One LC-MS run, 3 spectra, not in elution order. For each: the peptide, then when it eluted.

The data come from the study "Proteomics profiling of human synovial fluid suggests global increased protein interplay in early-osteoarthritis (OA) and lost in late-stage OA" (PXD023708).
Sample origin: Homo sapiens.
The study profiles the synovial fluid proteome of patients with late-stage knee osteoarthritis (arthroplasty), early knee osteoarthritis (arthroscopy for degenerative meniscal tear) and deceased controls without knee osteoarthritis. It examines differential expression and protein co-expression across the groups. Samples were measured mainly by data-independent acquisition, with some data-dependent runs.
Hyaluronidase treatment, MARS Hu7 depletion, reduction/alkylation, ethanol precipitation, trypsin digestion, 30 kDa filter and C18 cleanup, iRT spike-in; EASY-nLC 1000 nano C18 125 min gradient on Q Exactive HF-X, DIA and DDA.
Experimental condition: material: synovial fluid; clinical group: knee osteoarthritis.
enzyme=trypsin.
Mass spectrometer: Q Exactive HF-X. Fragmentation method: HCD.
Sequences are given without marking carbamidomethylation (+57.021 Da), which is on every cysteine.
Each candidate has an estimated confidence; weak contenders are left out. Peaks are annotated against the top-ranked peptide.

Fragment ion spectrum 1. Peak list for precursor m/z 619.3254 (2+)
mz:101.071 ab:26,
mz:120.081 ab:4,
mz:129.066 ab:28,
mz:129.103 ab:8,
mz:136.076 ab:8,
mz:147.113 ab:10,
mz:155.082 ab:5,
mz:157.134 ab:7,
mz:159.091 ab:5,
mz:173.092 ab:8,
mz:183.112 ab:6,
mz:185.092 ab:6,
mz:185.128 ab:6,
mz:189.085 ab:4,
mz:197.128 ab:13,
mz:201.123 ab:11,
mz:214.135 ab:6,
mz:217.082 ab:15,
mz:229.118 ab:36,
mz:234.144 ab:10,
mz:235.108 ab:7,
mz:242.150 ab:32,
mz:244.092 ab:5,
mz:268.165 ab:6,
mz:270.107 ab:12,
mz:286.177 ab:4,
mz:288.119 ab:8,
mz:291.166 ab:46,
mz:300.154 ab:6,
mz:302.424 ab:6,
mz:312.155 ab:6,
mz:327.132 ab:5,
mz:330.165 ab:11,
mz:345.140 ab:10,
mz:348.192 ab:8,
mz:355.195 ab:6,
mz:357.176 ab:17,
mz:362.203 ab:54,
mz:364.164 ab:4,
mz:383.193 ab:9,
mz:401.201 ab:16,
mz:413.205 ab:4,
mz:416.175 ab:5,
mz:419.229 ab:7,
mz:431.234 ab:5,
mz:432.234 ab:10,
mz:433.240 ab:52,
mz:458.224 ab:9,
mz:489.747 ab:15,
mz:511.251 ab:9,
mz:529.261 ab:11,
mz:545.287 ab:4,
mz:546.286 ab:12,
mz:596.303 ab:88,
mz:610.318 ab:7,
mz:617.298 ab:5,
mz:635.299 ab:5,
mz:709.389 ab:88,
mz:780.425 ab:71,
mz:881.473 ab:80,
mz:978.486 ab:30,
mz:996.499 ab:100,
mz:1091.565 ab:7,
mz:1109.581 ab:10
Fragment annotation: y10+ at 996.499 | y6+ at 596.303 | y7+ at 709.389 | y9+ at 881.473 | y8+ at 780.425 | y4+ at 362.203 | y5+ at 433.240 | y3+ at 291.166 | int LD at 229.118 | b3+ at 242.150 | y10-H2O+ at 978.486 | b2+ at 129.066 | a2+ at 101.071 | b4+ at 357.176 | int ALDT at 401.201 | int DT at 217.082 | y10-H2O++ at 489.747 | int DTA-H2O at 270.107 | y11-H2O++ at 546.286 | b6+ at 529.261 | int LD-CO at 201.123 | int LDT at 330.165 | y1+ at 147.113 | y11+ at 1109.581 | y9-H2O++ at 432.234 | y2+ at 234.144 | b6-H2O+ at 511.251 | b5+ at 458.224 | int TA at 173.092 | int DTA at 288.119 | int ALY at 348.192 | y1-H2O+ at 129.103 | Imm-Y at 136.076 | int AL-CO at 157.134 | p-H2O++ at 610.318 | int YA at 235.108 | int ALYA at 419.229 | y11-H2O+ at 1091.565 | int AL at 185.128 | int TAL-H2O at 268.165 | int LDT-H2O at 312.155 | int ALD at 300.154 | y7++ at 355.195 | int TA-H2O at 155.082 | int TAL at 286.177 | int DT-CO at 189.085
Top hit: GALDTALYAAGSK
Probability: 99%
Eluted at 54.6 min

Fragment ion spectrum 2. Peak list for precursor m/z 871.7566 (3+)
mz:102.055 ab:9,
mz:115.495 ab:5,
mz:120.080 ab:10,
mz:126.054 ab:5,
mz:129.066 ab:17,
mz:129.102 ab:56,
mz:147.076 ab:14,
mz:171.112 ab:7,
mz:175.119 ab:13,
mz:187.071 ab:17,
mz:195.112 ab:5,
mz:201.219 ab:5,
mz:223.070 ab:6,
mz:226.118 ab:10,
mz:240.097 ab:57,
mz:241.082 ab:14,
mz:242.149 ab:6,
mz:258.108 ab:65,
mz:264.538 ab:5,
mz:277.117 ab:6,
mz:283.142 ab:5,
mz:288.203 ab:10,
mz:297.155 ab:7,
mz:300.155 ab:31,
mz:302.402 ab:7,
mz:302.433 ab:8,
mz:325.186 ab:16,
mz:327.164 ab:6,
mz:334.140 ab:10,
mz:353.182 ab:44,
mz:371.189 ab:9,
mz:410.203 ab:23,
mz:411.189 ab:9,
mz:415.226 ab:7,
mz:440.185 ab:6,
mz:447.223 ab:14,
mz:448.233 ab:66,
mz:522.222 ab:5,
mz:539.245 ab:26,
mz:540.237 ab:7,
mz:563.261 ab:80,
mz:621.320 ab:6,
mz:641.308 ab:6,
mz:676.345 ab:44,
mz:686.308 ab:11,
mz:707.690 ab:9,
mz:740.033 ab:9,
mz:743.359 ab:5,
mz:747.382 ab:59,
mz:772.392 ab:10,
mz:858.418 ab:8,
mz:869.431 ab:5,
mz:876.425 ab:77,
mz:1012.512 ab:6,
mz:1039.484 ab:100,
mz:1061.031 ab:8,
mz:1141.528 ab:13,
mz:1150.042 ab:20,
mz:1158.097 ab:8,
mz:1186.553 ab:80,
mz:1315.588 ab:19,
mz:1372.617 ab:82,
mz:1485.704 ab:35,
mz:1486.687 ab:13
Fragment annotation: y8+ at 1039.484 | y11+ at 1372.617 | y9+ at 1186.553 | y4+ at 563.261 | y7+ at 876.425 | y3+ at 448.233 | int EQ at 258.108 | y6+ at 747.382 | int EQ-H2O at 240.097 | int EQL-H2O at 353.182 | y5+ at 676.345 | y12+ at 1485.704 | int LGE at 300.155 | y19++ at 1150.042 | y10+ at 1315.588 | b2+ at 187.071 | int LGEF at 447.223 | y19-NH3++ at 1141.528 | y1+ at 175.119 | Imm-F at 120.080 | y2+ at 288.203 | int GEF at 334.140 | int EQL at 371.189 | Imm-E at 102.055 | y7-H2O+ at 858.418 | int LG at 171.112 | b3-H2O+ at 297.155 | int EF at 277.117 | b11++ at 621.320 | int QL at 242.149 | b7+ at 743.359
Top hit: ADKPETTKEQLGEFYEALDCLR
Probability: 99%
Eluted at 92.3 min

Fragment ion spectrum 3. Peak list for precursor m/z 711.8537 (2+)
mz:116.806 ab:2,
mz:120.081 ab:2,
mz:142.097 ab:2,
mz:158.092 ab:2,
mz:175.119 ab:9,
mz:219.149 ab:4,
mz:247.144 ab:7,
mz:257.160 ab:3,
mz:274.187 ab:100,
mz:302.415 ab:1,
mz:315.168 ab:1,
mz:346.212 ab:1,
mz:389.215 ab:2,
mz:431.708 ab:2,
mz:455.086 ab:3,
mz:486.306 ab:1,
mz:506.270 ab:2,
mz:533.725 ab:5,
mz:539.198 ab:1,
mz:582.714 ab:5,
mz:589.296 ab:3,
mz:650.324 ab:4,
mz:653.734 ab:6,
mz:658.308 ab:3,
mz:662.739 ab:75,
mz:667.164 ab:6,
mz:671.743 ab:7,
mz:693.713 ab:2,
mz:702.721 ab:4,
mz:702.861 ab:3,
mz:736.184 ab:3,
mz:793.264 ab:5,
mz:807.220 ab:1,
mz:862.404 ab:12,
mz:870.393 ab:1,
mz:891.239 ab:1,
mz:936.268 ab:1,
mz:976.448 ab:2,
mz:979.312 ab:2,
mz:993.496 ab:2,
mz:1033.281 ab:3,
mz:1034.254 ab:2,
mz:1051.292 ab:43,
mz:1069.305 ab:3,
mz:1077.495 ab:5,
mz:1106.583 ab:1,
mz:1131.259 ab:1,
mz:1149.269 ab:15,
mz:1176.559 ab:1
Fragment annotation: y8+ at 862.404 | y1+ at 175.119 | b2+ at 247.144 | y10+ at 1077.495 | y6+ at 650.324 | a2+ at 219.149 | y8++ at 431.708 | y4+ at 506.270 | y9+ at 976.448 | y1-NH3+ at 158.092 | Imm-F at 120.081 | y11+ at 1176.559 | b3+ at 346.212
Top hit: VFVTNPDGSPAYR
Probability: 99%
Eluted at 41.3 min